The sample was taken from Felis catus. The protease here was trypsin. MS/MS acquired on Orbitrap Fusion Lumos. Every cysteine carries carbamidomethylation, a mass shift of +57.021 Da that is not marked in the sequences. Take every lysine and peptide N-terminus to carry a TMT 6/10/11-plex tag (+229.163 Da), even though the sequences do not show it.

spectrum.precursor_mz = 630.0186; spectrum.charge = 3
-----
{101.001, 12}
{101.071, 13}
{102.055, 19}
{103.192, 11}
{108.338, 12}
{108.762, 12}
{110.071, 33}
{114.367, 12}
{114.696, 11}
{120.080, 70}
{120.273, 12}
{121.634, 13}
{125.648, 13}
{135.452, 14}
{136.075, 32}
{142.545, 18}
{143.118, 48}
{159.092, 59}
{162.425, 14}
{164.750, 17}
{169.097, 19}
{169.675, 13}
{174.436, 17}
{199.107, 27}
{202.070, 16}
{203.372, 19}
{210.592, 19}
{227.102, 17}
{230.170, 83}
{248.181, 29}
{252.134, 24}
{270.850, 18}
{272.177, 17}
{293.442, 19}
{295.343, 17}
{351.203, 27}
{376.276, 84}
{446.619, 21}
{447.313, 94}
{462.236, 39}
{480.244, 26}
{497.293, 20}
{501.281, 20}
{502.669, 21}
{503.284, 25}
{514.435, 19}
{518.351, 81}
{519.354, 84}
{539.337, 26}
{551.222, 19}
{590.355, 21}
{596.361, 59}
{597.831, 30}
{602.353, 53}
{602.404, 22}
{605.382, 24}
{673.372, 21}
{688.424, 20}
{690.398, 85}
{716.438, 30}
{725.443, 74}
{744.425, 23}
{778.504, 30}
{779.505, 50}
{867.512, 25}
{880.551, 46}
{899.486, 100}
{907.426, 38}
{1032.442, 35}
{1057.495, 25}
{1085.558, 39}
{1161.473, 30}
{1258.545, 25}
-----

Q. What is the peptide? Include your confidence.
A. LCVPAEWINEAK (prob. 99%)

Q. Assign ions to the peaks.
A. 899.486 (b6); 447.313 (y2); 690.398 (y4); 376.276 (y1); 230.170 (cleaved tag); 159.092 (immonium W); 602.353 (b3); 1085.558 (b7); 503.284 (b2); 673.372 (y4-NH3); 102.055 (immonium E)

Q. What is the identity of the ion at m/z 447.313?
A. The ion y2 gives the peak at m/z 447.313; it corresponds to the last 2 residues (AK), charge 1+.

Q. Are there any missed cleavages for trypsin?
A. No missed cleavages.

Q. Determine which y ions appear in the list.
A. y1, y2 and y4.